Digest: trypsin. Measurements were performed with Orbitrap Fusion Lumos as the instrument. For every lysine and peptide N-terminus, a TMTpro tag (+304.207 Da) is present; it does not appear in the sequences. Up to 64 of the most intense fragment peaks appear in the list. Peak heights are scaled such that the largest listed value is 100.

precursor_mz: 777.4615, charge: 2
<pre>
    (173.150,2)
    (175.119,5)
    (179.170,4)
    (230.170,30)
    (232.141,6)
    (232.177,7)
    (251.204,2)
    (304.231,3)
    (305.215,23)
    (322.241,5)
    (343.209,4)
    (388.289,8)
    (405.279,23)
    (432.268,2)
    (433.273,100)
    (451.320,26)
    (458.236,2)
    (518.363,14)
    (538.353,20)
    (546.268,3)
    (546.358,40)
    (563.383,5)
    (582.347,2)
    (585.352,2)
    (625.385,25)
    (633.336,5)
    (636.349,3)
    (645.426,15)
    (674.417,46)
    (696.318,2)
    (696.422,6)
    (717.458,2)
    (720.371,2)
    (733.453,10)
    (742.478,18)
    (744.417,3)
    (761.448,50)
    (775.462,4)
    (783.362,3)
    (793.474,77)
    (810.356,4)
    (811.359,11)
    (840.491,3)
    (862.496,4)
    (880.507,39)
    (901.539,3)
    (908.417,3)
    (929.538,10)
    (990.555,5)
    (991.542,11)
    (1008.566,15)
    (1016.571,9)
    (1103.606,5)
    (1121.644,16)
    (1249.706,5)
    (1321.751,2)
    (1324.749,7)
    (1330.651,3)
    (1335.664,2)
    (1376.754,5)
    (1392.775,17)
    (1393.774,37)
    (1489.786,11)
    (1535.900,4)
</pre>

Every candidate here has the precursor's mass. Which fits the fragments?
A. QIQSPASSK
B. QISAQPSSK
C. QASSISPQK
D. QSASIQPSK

Best fit: A
b and y ions with a match: 15 for A, 10 for B, 4 for C and 6 for D.

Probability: 0.99
Peak labels: 305.215 = whole tag, 405.279 = a1, 433.273 = b1, 451.320 = y1, 518.363 = a2, 538.353 = y2, 546.358 = b2, 625.385 = y3, 674.417 = b3, 696.422 = y4, 733.453 = a4, 744.417 = b4-NH3, 761.448 = b4, 775.462 = y5-H2O, 793.474 = y5, 840.491 = b5-H2O, 862.496 = y6-H2O, 880.507 = y6, 901.539 = a6, 929.538 = b6, 990.555 = y7-H2O, 991.542 = y7-NH3, 1008.566 = y7, 1016.571 = b7, 1103.606 = b8, 1121.644 = y8